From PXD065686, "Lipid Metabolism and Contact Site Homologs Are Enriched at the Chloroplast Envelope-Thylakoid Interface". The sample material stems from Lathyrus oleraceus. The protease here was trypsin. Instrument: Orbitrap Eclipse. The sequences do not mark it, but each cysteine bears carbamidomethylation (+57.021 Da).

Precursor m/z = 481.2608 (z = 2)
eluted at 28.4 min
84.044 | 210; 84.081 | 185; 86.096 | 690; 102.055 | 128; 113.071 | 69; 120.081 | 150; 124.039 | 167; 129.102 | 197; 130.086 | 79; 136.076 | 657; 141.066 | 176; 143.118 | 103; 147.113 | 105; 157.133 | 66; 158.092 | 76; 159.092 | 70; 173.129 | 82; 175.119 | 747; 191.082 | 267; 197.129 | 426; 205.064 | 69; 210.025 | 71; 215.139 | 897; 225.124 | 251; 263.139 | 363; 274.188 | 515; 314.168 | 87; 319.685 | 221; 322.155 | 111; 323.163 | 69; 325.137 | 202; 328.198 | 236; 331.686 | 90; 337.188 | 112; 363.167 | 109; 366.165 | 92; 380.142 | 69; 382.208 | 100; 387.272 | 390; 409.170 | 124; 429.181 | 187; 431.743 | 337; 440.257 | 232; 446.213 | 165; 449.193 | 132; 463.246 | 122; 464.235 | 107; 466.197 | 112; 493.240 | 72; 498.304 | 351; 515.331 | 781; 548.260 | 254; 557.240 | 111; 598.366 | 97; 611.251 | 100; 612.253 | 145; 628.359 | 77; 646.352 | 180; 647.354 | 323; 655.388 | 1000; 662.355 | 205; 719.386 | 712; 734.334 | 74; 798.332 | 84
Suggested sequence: ELGM[Oxidation]QIVR - very strong, 99%
Modifications: oxidation on M4
Monoisotopic mass: 960.5063 Da
Precursor error: +0.8 ppm
Explained intensity: 49%
Bonds covered: 6 of 7
Protein: RNA helicase (KIW84_010368, A0A9D4YJW1)
Location: 207-214
Taxon: Pisum sativum
Assigned peaks: 655.388 is y6-CH4SO; 215.139 is a2; 515.331 is y4; 175.119 is y1; 719.386 is y6; 86.096 is imm. L/I; 274.188 is y2; 387.272 is y3; 498.304 is y4-NH3; 225.124 is b2-H2O; 84.044 is imm. E-H2O; 429.181 is b4-H2O; 102.055 is a1; 557.240 is b5-H2O; 598.366 is y5-CH4SO; 331.686 is y5^2+; 158.092 is y1-NH3; 205.064 is int. GM[Oxidation]